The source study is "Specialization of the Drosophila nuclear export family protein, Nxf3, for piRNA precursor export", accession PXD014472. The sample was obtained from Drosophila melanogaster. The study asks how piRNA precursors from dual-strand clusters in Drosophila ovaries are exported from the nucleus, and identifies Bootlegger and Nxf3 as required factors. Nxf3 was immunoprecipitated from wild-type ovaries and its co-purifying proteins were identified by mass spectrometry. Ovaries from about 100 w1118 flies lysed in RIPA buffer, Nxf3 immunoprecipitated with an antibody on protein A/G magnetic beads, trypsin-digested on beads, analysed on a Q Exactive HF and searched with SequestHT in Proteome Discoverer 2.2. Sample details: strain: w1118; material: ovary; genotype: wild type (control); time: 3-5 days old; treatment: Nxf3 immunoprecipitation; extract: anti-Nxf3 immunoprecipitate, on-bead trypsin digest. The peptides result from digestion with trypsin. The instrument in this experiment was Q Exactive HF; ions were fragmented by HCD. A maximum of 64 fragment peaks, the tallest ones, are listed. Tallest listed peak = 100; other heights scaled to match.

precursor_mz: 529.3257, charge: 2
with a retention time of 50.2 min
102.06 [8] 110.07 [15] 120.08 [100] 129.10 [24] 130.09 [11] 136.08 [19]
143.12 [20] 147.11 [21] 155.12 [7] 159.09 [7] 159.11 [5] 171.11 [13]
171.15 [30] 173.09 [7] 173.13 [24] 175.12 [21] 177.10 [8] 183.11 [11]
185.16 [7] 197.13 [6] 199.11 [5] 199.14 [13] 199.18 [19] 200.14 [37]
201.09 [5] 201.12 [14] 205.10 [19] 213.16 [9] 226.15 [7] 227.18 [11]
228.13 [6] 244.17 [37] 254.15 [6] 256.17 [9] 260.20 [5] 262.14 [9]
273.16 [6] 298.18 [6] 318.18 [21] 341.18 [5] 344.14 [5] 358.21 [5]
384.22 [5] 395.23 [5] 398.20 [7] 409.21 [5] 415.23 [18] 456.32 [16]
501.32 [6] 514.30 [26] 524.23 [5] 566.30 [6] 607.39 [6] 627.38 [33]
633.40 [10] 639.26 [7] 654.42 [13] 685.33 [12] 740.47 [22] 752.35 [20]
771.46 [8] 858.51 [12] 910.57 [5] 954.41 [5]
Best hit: FGIIIVGNPK, almost certain
Molecular formula: C51H84N12O12
Precursor error: +3.5 ppm
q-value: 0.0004
Source protein: Regulator of nonsense transcripts 1 homolog (Upf1, Q9VYS3)
Protein's organism: Drosophila melanogaster
Neutral mass: 1056.637 Da
Annotation:
102.06 [8](?) 110.07 [15](?) 120.08 [100](F immonium) 129.10 [24](y1-H2O) 130.09 [11](y1-NH3) 136.08 [19](?)
143.12 [20](?) 147.11 [21](y1) 155.12 [7](?) 159.09 [7](?) 159.11 [5](?) 171.11 [13](?)
171.15 [30](?) 173.09 [7](?) 173.13 [24](?) 175.12 [21](?) 177.10 [8](a2) 183.11 [11](?)
185.16 [7](?) 197.13 [6](?) 199.11 [5](?) 199.14 [13](?) 199.18 [19](?) 200.14 [37](?)
201.09 [5](?) 201.12 [14](?) 205.10 [19](b2) 213.16 [9](?) 226.15 [7](y2-H2O) 227.18 [11](?)
228.13 [6](?) 244.17 [37](y2) 254.15 [6](?) 256.17 [9](?) 260.20 [5](?) 262.14 [9](?)
273.16 [6](?) 298.18 [6](?) 318.18 [21](b3) 341.18 [5](y3-NH3) 344.14 [5](?) 358.21 [5](y3)
384.22 [5](internal-IVGN) 395.23 [5](?) 398.20 [7](y4-NH3) 409.21 [5](?) 415.23 [18](y4) 456.32 [16](?)
501.32 [6](?) 514.30 [26](y5) 524.23 [5](?) 566.30 [6](?) 607.39 [6](?) 627.38 [33](y6)
633.40 [10](?) 639.26 [7](?) 654.42 [13](?) 685.33 [12](?) 740.47 [22](y7) 752.35 [20](?)
771.46 [8](?) 858.51 [12](?) 910.57 [5](y9) 954.41 [5](?)